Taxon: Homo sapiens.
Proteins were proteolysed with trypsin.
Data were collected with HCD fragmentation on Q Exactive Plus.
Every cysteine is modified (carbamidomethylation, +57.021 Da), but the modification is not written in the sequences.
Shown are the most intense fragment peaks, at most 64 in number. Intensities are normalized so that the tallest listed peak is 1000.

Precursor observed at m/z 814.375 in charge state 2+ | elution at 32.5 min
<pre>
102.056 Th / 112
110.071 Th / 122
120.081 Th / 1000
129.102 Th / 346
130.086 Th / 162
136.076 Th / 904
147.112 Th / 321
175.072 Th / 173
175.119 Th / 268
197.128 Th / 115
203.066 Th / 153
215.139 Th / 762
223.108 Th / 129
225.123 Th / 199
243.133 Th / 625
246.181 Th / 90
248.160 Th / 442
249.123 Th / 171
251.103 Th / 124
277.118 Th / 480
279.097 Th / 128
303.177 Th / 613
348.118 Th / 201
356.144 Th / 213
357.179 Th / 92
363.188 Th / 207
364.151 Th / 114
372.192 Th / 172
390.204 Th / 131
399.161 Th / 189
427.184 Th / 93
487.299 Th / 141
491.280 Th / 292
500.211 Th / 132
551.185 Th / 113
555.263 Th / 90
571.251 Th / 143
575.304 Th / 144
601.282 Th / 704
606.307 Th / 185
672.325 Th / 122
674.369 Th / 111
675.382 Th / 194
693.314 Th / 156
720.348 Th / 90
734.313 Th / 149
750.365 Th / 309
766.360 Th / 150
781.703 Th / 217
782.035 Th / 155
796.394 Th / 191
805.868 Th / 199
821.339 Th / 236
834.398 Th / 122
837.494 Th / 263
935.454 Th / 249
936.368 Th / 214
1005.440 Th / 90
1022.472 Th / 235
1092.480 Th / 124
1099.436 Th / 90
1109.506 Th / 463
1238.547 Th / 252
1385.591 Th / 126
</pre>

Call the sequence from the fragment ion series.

The precursor at m/z 814.375 with charge 2+ has a neutral mass of 1626.735 Da.

Series: y; read from: C-terminus; start: water plus a proton (19.018):
y1 147.112: +128.094 = K
y2 248.160: +101.048 = T
y3 363.188: +115.028 = D
y4 491.280: +128.092 = K
y5 606.307: +115.027 = tentatively D
y6 720.348: +114.041 = N
y7 834.398: +114.050 = N
y8 935.454: +101.056 = T
y9 1022.472: +87.018 = S
y10 1109.506: +87.034 = S
y11 1238.547: +129.041 = E
MH+ exceeds the last y ion by 389.20, corresponding to a stretch that the mass alone does not identify

Reading from the N-terminal end, the b series starts at a proton (1.007):
b2 243.133: +242.126 = a gap that fits E + L/I, or K + N (order open)
b3 390.204: +147.071 = F
b? 693.314: +303.110 = a stretch that the mass alone does not identify

Sequence with mass gaps: [gap 242.126]FESSTNN[gap 115.027]KDTK.

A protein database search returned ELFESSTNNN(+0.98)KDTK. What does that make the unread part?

- EL: calculated 242.127, observed 242.126
- N(+0.98): calculated 115.027, observed 115.027
Calculated mass 1626.737 Da; observed 1626.735 Da.

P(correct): 0.95
Interpreted peaks: a1 at 102.06; immonium F at 120.08; y1-18 at 129.10; y1-17 at 130.09; y1 at 147.11; SS internal at 175.07; a2 at 215.14; b2-18 at 225.12; b2 at 243.13; y2 at 248.16; FE-28 internal at 249.12; FE internal at 277.12; y3 at 363.19; FES internal at 364.15; b3-18 at 372.19; b3 at 390.20; y4 at 491.28; y10^2 at 555.26; y5 at 606.31; b6 at 693.31; y6 at 720.35; prec-17^2 at 805.87; y7 at 834.40; y8 at 935.45; y9-17 at 1005.44; y9 at 1022.47; y10-17 at 1092.48; y10 at 1109.51; y11 at 1238.55; y12 at 1385.59